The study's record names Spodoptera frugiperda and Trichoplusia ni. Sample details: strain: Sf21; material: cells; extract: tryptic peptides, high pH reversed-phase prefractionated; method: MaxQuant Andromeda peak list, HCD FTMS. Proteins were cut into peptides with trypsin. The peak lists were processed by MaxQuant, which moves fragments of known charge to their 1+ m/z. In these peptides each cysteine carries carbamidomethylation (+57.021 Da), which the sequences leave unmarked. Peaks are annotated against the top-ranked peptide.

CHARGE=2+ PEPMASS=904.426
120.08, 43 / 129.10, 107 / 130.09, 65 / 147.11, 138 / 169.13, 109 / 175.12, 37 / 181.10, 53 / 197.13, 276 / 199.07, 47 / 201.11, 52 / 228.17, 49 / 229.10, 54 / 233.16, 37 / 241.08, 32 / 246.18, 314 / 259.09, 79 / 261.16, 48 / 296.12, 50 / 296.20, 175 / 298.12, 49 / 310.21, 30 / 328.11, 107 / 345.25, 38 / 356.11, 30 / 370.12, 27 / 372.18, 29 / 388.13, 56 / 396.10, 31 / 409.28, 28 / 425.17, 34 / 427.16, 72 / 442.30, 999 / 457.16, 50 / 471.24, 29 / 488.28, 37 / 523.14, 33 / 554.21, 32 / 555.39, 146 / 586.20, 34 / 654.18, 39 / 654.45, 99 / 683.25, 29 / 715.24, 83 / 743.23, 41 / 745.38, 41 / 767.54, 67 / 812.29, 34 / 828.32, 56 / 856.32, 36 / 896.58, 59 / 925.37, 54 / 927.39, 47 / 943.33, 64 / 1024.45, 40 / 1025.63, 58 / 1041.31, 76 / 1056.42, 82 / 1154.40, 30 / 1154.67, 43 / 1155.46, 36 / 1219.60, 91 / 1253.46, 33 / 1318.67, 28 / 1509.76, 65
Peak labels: 147.11 = y1; 246.18 = y2; 345.25 = y3; 442.30 = y4; 555.39 = y5; 654.45 = y6; 767.54 = y7; 896.58 = y8; 1025.63 = y9; 1154.67 = y10; 229.10 = b2; 396.10 = b3; 654.18 = b5; 1041.31 = b8; 1154.40 = b9; 1253.46 = b10; 129.10 = y1-18; 130.09 = y1-17; 228.17 = y2-18; 298.12 = b3-98; 427.16 = b4-98; 943.33 = b8-98; 1056.42 = b9-98; 201.11 = a2; 169.13 = internal-PV-28; 197.13 = internal-PV; 241.08 = internal-EE-18; 259.09 = internal-EE; 296.20 = internal-PVV; 310.21 = internal-VIP; 370.12 = internal-EEE-18; 372.18 = internal-EEI; 388.13 = internal-EEE; 409.28 = internal-VIPV; 471.24 = internal-EEIV; 523.14 = internal-PS[Phospho]EE
Sequence: MPS[Phospho]EEEEEIVIPVVK
Confidence: 0.98
Calculated mass: 1806.8362 Da
Matched intensity: 74%
Bonds covered: 12 of 14
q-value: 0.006